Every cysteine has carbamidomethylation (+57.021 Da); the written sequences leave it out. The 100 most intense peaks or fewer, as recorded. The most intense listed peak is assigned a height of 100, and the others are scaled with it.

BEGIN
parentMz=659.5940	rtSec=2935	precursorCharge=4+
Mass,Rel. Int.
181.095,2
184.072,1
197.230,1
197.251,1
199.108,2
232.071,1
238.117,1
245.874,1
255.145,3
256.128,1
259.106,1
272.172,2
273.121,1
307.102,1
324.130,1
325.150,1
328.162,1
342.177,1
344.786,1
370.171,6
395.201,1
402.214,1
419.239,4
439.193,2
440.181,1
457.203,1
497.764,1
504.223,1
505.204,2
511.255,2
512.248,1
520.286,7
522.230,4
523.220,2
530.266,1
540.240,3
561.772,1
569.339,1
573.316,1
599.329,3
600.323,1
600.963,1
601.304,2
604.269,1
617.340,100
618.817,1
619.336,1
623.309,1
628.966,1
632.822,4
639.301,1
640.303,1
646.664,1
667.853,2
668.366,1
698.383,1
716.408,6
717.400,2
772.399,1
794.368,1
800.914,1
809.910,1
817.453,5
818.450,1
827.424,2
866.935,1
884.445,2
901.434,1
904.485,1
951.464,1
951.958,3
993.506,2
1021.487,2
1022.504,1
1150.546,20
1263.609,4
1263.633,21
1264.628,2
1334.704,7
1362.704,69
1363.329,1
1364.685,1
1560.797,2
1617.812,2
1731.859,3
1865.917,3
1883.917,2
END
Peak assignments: 272.172 (y2), 419.239 (y3), 520.286 (y4), 617.340 (y5), 716.408 (y6), 817.453 (y7), 904.485 (y8), 646.664 (y18³⁺), 569.339 (b5), 698.383 (b6), 827.424 (b7), 884.445 (b8), 511.255 (b9²⁺), 1150.546 (b10), 1263.633 (b11), 1362.704 (b12), 1560.797 (b14), 1617.812 (b15), 1731.859 (b16), 255.145 (y2-NH3), 402.214 (y3-NH3), 599.329 (y5-H2O), 623.309 (b11-H2O²⁺), 901.434 (b17-NH3²⁺), 951.464 (b18-H2O²⁺), 951.958 (b18-NH3²⁺), 1334.704 (a12), 181.095 (int PT-H2O), 199.108 (int PT), 238.117 (int PTG-H2O), 256.128 (int PTG), 273.121 (int TGN), 324.130 (int EGH), 370.171 (int PTGN), 457.203 (int PTGNS), 818.450 (y7 isotope), 1264.628 (b11 isotope)
First choice: VVVRDEEGHELVPTGNSTVPTFPR
Estimated confidence: confident, 99%
Mods: none
Molecular formula: C115H183N33O38
Monoisotopic mass: 2634.3402 Da
Precursor mass error: +2.5 ppm
Intensity explained: 83%
Cleavages seen: 17 of 23
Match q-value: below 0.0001
Taxon: Sordaria macrospora
Neutral mass: 2634.347 Da

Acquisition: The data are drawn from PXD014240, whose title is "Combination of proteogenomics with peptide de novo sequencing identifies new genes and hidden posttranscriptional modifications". Sample origin: Sordaria macrospora. The sample: strain: R19027 (wild type); genotype: wild type; genome: PRJNA391581; material: mycelium; time: 7 days; medium: BMM liquid medium; method: trypsin digestion, pH 8. Digestion enzyme: trypsin.